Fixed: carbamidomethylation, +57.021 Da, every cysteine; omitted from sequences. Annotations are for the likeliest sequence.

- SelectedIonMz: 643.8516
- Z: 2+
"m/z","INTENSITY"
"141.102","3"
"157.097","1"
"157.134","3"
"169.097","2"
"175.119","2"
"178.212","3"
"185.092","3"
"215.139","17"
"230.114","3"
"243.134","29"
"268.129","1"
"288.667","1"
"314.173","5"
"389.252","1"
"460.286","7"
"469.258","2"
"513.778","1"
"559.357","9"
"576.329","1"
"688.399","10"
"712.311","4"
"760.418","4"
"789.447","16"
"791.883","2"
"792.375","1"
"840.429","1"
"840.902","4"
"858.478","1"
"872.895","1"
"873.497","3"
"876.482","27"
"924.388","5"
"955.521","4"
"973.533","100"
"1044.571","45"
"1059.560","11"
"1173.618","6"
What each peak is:
- 141.102: internal-AP-CO
- 157.097: internal-PS-CO
- 169.097: internal-AP
- 175.119: y(1)
- 185.092: internal-PS
- 215.139: a(2)
- 243.134: b(2)
- 314.173: b(3)
- 389.252: y(3)
- 460.286: y(4)
- 513.778: y(10)-H2O^2
- 559.357: y(5)
- 688.399: y(6)
- 789.447: y(7)
- 858.478: y(8)-H2O
- 876.482: y(8)
- 955.521: y(9)-H2O
- 973.533: y(9)
- 1044.571: y(10)
- 1173.618: y(11)
Interpretation: LEAPSTEVATLR, 0.99
PTMs: none; Calculated mass: 1285.6878 Da; Share of listed intensity explained: 85%; Backbone bonds with an ion: 10 of 11; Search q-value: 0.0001; From protein: Disks large homolog 5 (LOC113497825, A0A7E5VZ57); Residues: 1386-1397; Protein's organism: Trichoplusia ni; Neutral mass: 1285.689 Da; Residues whose order the peaks leave open: T10-L11

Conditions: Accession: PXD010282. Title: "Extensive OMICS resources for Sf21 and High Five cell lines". The study covers Spodoptera frugiperda and Trichoplusia ni. Conditions of this sample: strain: High Five; material: cells; extract: tryptic peptides, high pH reversed-phase prefractionated; method: MaxQuant Andromeda peak list, HCD FTMS. enzyme=trypsin. The software merged each recognised isotope cluster into one peak at charge 1.